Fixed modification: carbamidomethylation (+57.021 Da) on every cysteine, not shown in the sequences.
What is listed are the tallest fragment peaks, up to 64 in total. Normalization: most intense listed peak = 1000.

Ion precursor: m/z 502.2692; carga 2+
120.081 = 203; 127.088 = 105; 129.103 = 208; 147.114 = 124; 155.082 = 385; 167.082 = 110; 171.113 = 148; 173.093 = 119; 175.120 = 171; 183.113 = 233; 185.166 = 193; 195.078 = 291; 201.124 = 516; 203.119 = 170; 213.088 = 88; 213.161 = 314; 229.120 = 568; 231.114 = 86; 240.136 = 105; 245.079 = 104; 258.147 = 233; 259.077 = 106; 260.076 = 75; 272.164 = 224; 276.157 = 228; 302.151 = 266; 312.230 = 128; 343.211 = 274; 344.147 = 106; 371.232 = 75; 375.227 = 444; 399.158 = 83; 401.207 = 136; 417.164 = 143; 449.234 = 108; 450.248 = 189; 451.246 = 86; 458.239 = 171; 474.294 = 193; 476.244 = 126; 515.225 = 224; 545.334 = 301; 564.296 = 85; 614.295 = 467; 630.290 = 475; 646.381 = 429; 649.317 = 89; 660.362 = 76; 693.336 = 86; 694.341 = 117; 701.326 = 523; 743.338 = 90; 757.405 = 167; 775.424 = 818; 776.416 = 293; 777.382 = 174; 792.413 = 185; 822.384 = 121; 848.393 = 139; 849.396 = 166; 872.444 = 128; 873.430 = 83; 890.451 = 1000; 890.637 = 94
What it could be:
#1 LDETAVVEK [firm]
Modified residues: none
Formula: C43H74N10O17
Mass error: +0.5 ppm
Bonds covered: 8 of 8
Organism: Caenorhabditis elegans
Residues the ladder does not order: none
Assignments: 129.10 = y1-H2O; 147.11 = y1; 201.12 = a2; 229.12 = b2; 258.15 = y2-H2O; 272.16 = internal TAV; 276.16 = y2; 371.23 = internal TAVV; 375.23 = y3; 401.21 = internal ETAV; 417.16 = internal DETA; 474.29 = y4; 545.33 = y5; 646.38 = y6; 775.42 = y7; 872.44 = y8-H2O; 873.43 = y8-NH3; 890.45 = y8
Probably mixed in: EM(+15.99)FEKEENFQR/3 at m/z 501.56, with 175.12 = y1; 450.25 = y3; 564.30 = y4; 693.34 = y5; 822.38 = y6

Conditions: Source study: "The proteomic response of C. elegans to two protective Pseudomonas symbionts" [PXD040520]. Sample species: Caenorhabditis elegans. Sample conditions: material: whole body; genotype: wild type; treatment: Pseudomonas lurida MYb11; time: 12 h post L4 (young adult); medium: peptone-free medium plates. Proteolysis was carried out with trypsin. Spectra from Orbitrap Fusion Lumos, fragmentation method HCD.